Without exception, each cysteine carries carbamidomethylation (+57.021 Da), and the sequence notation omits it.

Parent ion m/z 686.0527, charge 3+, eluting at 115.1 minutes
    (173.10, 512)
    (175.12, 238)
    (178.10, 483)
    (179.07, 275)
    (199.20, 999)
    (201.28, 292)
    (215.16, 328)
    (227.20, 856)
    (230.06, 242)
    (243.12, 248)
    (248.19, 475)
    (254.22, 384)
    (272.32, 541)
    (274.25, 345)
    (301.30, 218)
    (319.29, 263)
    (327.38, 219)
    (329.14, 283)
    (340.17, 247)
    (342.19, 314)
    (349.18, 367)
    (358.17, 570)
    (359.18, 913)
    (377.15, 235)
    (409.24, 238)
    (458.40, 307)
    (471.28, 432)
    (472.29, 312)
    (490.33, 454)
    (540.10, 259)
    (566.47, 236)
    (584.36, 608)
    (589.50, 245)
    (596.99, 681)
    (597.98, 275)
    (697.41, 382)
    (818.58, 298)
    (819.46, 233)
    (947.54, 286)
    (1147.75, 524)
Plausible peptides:
* LLLLDELVSLENDVIETK (prob. 99%)
Modifications: none | Formula: C92H158N20O32 | Calculated monoisotopic mass: 2055.1351 Da | Precursor neutral mass: 2055.136 Da
Fragment annotation:
    (173.10, 512) <unknown>
    (175.12, 238) <unknown>
    (178.10, 483) <unknown>
    (179.07, 275) <unknown>
    (199.20, 999) <a2>
    (201.28, 292) <unknown>
    (215.16, 328) <unknown>
    (227.20, 856) <b2>
    (230.06, 242) <unknown>
    (243.12, 248) <unknown>
    (248.19, 475) <y2>
    (254.22, 384) <unknown>
    (272.32, 541) <unknown>
    (274.25, 345) <unknown>
    (301.30, 218) <unknown>
    (319.29, 263) <unknown>
    (327.38, 219) <unknown>
    (329.14, 283) <unknown>
    (340.17, 247) <b3>
    (342.19, 314) <unknown>
    (349.18, 367) <unknown>
    (358.17, 570) <unknown>
    (359.18, 913) <unknown>
    (377.15, 235) <y3>
    (409.24, 238) <unknown>
    (458.40, 307) <unknown>
    (471.28, 432) <unknown>
    (472.29, 312) <unknown>
    (490.33, 454) <y4>
    (540.10, 259) <unknown>
    (566.47, 236) <unknown>
    (584.36, 608) <unknown>
    (589.50, 245) <y5>
    (596.99, 681) <unknown>
    (597.98, 275) <unknown>
    (697.41, 382) <b6>
    (818.58, 298) <y7>
    (819.46, 233) <unknown>
    (947.54, 286) <y8>
    (1147.75, 524) <y10>

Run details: The peptides come from proteins digested with trypsin. Fragmentation used: HCD. MS2 resolution: low (0.5 m/z tolerance).